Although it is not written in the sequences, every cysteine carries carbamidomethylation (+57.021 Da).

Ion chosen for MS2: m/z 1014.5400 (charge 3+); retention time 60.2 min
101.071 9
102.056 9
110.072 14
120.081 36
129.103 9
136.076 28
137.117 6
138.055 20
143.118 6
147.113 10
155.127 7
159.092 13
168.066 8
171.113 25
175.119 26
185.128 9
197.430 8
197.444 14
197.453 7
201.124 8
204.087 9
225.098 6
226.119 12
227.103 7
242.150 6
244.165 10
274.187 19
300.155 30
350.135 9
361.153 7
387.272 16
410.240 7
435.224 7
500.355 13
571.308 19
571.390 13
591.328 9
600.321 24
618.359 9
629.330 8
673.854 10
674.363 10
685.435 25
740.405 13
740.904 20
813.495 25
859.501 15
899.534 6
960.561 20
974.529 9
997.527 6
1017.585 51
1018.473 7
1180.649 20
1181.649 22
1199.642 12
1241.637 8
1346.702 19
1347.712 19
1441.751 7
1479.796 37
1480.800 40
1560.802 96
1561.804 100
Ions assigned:
175.119: y1
618.359: y6
859.501: y8
974.529: y9
1199.642: y11
600.321: y11(2+)
1346.702: y12
673.854: y12(2+)
1560.802: y14
101.071: Imm-Q
120.081: Imm-F
1347.712: y12 iso1
1561.804: y14 iso1
Assignment: KTIIPLISQCTPKVDFPQDQLTALTGR at M+1
Confidence: 0.45
Competing matches: KTIIPLISQ(deam)CTPKVDFPQDQLTALTGR - 0.40
Either deamidation, or the instrument picked a heavier isotope.
Protein: Malate dehydrogenase, mitochondrial (MDH2, P40926)
Residues: 203-229
Taxon: Homo sapiens
Measured neutral mass: 3040.598 Da (M+1 peak)

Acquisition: The sample is from Homo sapiens. Sample details: strain: HEK293; material: cells; extract: total proteome; method: SILAC labelling; fraction: 10. The experiment used HCD for fragmentation.